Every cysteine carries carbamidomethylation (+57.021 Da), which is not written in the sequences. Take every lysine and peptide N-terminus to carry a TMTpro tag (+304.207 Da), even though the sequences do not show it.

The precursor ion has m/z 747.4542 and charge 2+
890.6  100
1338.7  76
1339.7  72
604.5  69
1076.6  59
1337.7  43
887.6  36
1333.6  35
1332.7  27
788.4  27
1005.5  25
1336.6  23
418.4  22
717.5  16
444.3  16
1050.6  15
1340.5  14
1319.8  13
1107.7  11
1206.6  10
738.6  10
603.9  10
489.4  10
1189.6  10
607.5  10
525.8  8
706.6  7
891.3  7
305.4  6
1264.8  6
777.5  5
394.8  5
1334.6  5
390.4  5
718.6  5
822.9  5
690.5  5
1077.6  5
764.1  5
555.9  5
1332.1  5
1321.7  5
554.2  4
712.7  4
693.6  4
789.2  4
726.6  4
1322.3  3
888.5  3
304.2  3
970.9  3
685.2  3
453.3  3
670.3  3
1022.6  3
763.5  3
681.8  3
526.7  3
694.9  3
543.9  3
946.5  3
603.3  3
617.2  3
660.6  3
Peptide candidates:
  LADLAVYGVLR - 99%
PTMs: only the fixed ones
Theoretical neutral mass: 1492.8938 Da
Intensity explained: 53%
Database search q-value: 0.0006
From protein: Prostaglandin E synthase 2 (Ptges2, Q8BWM0)
Taxon: Mus musculus
Precursor neutral mass: 1492.894 Da
Cleavage: one end was not made by the enzyme
Ions assigned:
304.2: y5^2+
390.4: a1
418.4: b1
444.3: y4
489.4: b2
604.5: b3
607.5: y5
706.6: y6
717.5: b4
718.6: b4 isotope
738.6: prec-H2O^2+
777.5: y7
788.4: b5
789.2: b5 isotope
887.6: b6
888.5: b6 isotope
890.6: y8
1005.5: y9
1022.6: a7
1050.6: b7
1076.6: y10
1077.6: y10 isotope
1107.7: b8
1206.6: b9
1319.8: b10

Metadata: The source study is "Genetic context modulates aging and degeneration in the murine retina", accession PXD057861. The sample is from Mus musculus. Recorded for this sample: material: retina; mixed conditions: nine mouse strains at 4, 12 and 18 months, both sexes, plus pooled carrier channel. Cleaved with trypsin. The measurements used Orbitrap Eclipse as the mass spectrometer and CID for fragmentation. Fragment tolerance: 0.5 m/z.